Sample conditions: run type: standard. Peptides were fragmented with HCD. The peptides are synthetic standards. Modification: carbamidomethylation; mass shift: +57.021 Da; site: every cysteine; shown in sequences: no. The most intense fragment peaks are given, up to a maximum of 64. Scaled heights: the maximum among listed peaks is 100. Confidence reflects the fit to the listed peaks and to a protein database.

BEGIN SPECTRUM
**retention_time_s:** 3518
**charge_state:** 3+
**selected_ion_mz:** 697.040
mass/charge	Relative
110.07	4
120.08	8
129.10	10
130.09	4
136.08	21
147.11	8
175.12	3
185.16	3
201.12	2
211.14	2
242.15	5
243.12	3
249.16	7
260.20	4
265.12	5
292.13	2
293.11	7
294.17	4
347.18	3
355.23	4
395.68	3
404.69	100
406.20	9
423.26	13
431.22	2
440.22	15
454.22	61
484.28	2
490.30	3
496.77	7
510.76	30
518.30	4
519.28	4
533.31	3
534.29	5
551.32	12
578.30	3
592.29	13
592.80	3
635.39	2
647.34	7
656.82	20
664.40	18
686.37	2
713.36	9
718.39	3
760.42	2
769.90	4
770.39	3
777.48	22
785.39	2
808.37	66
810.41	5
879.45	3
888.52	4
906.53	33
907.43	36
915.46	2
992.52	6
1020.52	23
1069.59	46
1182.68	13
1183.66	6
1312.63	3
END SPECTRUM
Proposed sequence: HRAPSSGDVLYELLQYIK (prob. 99%)
PTMs: none; Molecular formula: C95H149N25O28; Calculated monoisotopic mass: 2088.1004 Da; Intensity explained: 87%; Precursor neutral mass: 2088.098 Da
Marked peaks: b(8)^2 at 404.69, b(8) at 808.37, b(9)^2 at 454.22, y(8) at 1069.59, b(9) at 907.43, y(7) at 906.53, b(10)^2 at 510.76, b(10) at 1020.52, y(6) at 777.48, Imm-Y at 136.08, b(12)^2 at 656.82, y(5) at 664.40, b(11)^2 at 592.29, y(3) at 423.26, y(9) at 1182.68, y(4) at 551.32, y(1)-18 at 129.10, b(13)^2 at 713.36, int(LYE) at 406.20, y(1) at 147.11, int(YE) at 293.11, a(10) at 992.52, y(4)-17 at 534.29, int(YE-28) at 265.12, int(LQ) at 242.15, y(2) at 260.20, int(LLQY) at 518.30, y(7)-18 at 888.52, Imm-H at 110.07, int(LLQ) at 355.23, y(1)-17 at 130.09, b(2) at 294.17, int(LYEL) at 519.28, b(14)^2 at 769.90, y(12)-18^2 at 718.39, b(7)^2 at 347.18, b(12) at 1312.63, a(9) at 879.45, y(4)-18 at 533.31, b(8)-18^2 at 395.68, int(QY) at 292.13, b(16)^2 at 915.46